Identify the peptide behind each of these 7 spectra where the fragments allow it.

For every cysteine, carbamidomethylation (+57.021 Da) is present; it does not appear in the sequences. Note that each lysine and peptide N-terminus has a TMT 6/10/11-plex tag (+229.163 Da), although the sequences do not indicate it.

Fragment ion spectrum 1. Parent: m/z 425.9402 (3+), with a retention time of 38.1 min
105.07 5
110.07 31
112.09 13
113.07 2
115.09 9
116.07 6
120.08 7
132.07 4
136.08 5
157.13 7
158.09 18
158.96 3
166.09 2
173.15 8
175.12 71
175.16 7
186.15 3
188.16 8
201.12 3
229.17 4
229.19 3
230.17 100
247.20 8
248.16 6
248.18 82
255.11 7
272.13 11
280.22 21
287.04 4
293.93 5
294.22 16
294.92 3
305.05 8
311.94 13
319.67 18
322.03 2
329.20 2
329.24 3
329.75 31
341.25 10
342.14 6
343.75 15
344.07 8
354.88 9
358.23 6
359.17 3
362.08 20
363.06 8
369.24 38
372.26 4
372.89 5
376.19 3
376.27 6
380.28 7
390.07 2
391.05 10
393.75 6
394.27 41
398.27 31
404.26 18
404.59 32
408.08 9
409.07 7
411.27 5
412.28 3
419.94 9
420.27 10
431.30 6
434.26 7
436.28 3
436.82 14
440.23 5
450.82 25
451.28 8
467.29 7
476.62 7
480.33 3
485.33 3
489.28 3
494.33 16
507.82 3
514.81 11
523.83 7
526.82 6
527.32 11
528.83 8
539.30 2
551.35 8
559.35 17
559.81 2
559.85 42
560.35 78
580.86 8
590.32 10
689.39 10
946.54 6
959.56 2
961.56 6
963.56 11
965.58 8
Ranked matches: {"KSLISNR": 0.55}
Interpreted peaks: 112.09 imm(R-NH3) | 158.09 y1-NH3+ | 175.12 y1+ | 230.17 cleaved tag | 272.13 y2-NH3+ | 294.22 b1++ | 359.17 y3-NH3+ | 376.19 y3+ | 394.27 b3++ | 419.94 prec-H2O+++ | 420.27 prec-NH3+++ | 450.82 b4++ | 485.33 b5-H2O++ | 489.28 y4+ | 494.33 b5++ | 551.35 b6++ | 689.39 y6+

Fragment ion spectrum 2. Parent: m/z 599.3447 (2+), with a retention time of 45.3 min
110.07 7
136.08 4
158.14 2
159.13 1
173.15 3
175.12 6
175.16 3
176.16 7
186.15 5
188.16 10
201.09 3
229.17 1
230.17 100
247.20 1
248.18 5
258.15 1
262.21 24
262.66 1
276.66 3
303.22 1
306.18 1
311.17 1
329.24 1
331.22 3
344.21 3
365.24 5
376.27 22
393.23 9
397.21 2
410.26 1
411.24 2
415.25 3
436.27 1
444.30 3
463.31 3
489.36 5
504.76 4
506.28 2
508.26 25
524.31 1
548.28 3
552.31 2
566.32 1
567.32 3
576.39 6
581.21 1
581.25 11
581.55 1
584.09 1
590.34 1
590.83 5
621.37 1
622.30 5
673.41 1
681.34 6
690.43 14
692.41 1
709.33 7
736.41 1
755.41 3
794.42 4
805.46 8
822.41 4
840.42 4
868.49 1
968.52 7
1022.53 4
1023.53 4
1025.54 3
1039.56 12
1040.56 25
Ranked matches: none found

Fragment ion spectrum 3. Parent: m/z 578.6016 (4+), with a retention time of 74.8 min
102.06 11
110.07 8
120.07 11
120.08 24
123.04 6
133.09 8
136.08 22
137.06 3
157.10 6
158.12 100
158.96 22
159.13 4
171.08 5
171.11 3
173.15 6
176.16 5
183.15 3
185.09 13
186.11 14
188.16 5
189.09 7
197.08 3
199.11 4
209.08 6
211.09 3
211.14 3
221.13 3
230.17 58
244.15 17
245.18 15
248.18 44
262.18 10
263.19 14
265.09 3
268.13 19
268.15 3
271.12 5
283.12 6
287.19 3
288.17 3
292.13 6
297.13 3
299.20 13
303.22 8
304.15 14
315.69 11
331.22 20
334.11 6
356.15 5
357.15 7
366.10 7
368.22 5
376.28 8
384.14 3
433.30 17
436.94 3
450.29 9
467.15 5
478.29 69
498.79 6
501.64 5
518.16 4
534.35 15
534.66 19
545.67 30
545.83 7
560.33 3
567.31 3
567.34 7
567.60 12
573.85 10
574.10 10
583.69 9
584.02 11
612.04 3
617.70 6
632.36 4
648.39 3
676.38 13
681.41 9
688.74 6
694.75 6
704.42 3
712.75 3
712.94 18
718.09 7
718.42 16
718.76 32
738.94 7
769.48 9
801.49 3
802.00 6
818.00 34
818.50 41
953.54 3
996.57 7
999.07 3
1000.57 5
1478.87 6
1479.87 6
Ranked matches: unassigned

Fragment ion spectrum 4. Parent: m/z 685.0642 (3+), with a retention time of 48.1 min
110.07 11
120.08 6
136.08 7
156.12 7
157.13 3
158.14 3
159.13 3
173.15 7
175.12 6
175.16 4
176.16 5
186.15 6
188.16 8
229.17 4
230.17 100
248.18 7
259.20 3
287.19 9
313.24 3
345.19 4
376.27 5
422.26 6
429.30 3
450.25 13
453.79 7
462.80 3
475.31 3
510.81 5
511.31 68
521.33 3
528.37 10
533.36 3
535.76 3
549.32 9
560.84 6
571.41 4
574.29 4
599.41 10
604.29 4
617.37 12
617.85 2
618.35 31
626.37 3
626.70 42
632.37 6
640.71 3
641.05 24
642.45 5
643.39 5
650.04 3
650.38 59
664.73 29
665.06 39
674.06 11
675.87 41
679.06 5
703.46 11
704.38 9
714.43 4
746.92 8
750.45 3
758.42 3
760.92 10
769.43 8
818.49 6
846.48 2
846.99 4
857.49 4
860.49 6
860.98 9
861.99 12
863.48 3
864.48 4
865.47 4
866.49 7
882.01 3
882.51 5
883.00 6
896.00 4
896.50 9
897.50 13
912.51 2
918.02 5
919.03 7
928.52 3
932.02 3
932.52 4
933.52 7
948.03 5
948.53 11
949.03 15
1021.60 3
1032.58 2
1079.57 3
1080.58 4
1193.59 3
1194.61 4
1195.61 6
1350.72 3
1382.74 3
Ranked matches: no confident match

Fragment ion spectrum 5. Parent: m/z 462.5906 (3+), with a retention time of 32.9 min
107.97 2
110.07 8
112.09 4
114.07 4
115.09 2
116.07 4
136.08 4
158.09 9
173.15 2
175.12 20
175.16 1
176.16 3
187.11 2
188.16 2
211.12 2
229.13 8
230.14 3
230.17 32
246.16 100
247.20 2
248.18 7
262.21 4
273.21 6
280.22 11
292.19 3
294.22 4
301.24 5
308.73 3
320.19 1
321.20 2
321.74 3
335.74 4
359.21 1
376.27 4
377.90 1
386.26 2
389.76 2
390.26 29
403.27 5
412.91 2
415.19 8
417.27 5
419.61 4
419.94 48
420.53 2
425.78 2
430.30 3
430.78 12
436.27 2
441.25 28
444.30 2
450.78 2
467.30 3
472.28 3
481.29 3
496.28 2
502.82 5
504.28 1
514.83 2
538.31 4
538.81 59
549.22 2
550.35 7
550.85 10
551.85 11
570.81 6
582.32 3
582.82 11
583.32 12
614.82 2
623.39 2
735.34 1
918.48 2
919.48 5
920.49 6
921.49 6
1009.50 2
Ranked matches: {"KM[Oxidation]YQDAR": 0.25}
Interpreted peaks: 112.09 imm(R-NH3) | 136.08 imm(Y) | 158.09 y1-NH3+ | 175.12 y1+ | 229.13 y2-NH3+ | 230.17 cleaved tag | 246.16 y2+ | 294.22 b1++ | 504.28 b4-H2O++ | 570.81 b5++ | 735.34 y6-CH4SO+

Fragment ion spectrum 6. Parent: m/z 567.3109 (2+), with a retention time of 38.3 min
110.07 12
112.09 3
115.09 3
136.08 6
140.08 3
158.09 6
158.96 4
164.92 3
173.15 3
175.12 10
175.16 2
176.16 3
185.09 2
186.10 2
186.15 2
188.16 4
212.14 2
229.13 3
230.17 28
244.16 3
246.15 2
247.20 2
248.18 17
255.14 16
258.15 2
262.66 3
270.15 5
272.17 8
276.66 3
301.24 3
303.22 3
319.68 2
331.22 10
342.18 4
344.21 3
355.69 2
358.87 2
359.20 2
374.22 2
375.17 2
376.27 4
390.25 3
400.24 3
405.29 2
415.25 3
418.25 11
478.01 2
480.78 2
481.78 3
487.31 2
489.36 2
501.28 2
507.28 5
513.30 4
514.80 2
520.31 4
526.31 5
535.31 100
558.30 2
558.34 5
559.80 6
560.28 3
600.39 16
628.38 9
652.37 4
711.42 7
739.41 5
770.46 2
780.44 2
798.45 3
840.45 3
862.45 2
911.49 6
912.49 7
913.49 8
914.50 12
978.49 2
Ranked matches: {"TSPIM[Oxidation]SPR": 0.90}
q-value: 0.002; Taxon: Mus musculus; Stretches of unproven order: P3-I4
Interpreted peaks: 112.09 imm(R-NH3) | 158.09 y1-NH3+ | 175.12 y1+ | 230.17 cleaved tag | 255.14 y2-NH3+ | 272.17 y2+ | 303.22 a1+ | 331.22 b1+ | 342.18 y3-NH3+ | 359.20 y3+ | 390.25 a2+ | 400.24 b2-H2O+ | 418.25 b2+ | 487.31 a3+ | 535.31 prec-CH4SO++ | 558.30 prec-H2O++ | 600.39 a4+ | 628.38 b4+ | 652.37 y6-CH4SO+ | 711.42 b5-CH4SO+ | 739.41 y7-CH4SO+ | 798.45 b6-CH4SO+ | 862.45 b6+

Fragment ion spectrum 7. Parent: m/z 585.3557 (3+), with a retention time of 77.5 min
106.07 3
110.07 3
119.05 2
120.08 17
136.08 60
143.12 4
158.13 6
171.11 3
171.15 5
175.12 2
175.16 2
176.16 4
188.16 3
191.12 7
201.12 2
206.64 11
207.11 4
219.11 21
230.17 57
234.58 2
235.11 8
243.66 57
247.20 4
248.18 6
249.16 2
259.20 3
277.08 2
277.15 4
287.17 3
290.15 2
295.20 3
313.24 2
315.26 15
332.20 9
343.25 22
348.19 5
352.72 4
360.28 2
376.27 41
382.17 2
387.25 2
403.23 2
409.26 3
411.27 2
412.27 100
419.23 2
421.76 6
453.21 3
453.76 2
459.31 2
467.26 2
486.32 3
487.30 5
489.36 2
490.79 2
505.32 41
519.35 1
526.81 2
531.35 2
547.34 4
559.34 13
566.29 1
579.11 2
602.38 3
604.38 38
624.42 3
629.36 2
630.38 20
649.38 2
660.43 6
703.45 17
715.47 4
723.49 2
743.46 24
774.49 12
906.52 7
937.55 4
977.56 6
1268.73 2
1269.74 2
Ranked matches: no confident match

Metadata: Sampled organism(s): Mus musculus. Affinity purification of biotin-tagged PI3K p110δ from primary mouse CD4+ T cells, compared with control purifications from BirA-only mice, identifies the p110δ interactome. Purifications from unstimulated and TCR-stimulated cells were compared, and the interactome of naïve CD4+ T cells was compared with that of IL-2-expanded T cell blasts. Three independent experiments were TMT10plex-labelled and pooled. Digestion was done with trypsin. Fragment spectra were generated by HCD and measured on Q Exactive Plus.